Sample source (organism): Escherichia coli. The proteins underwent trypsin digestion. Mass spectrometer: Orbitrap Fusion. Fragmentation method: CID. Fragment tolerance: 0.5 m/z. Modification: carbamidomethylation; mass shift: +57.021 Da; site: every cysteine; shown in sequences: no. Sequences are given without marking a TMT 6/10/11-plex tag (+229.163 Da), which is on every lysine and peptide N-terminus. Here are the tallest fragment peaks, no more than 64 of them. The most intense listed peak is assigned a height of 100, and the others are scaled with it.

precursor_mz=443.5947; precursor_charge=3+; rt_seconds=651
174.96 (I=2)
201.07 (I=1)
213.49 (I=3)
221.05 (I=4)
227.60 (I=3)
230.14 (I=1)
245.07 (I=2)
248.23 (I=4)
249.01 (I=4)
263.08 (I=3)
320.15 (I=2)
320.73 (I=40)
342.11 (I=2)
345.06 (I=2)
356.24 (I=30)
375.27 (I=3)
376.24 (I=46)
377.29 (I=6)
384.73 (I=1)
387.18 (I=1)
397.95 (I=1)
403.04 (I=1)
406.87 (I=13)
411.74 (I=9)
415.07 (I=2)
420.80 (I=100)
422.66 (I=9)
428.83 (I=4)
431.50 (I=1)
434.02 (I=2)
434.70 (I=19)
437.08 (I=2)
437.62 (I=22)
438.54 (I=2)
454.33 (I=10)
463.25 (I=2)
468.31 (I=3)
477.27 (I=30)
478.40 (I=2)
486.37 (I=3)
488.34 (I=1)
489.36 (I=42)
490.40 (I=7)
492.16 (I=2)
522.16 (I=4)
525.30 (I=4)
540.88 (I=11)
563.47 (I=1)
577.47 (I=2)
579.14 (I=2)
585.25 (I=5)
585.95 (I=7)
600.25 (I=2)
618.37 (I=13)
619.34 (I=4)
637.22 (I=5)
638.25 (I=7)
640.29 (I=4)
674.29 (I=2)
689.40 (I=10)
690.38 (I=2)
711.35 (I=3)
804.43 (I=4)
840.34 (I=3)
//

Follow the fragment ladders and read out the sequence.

From precursor m/z 443.5947 and charge 3+, the neutral mass comes to 1327.762 Da.

With water plus a proton (19.018) as the starting point, the y ladder from the C-terminus reads:
y1 376.24: +357.22 = K(+229.16)
y2 489.36: +113.12 = L/I
y3 618.37: +129.01 = E
y4 689.40: +71.03 = A
y5 804.43: +115.03 = D
Step from the last y ion to MH+: 524.34 = a gap (residues unknown)

b series, N-terminal end first, starting from the mass of a proton (1.007):
b2 454.33: +453.32 = perhaps H + S, after taking off the terminal +229.16 (order unknown)
b3 525.30: +70.97 = A
b4 640.29: +114.99 = D
b5 711.35: +71.06 = A
b6 840.34: +128.99 = E
Going from the last b ion to the whole peptide (MH+ minus water): 470.42 = perhaps K(+229.16) + L/I (order unknown)

From these steps alone: {453.32}ADAELK. I and L are not distinguished.

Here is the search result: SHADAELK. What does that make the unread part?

453.32 = (tmt)-SH (calculated 453.254)
Peptide mass: 1327.750 Da (calculated).

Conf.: near certain, 99%
Annotation: 420.80: b6 2+, 376.24: y1, 489.36: y2, 320.73: b4 2+, 477.27: b7 2+, 356.24: b5 2+, 437.62: parent-H2O 3+, 618.37: y3, 454.33: b2, 689.40: y4, 411.74: b6-H2O 2+, 490.40: y2 M+1, 377.29: y1 M+1, 525.30: b3, 619.34: y3 M+1, 640.29: b4, 804.43: y5, 227.60: b2 2+, 840.34: b6, 711.35: b5, 690.38: y4 M+1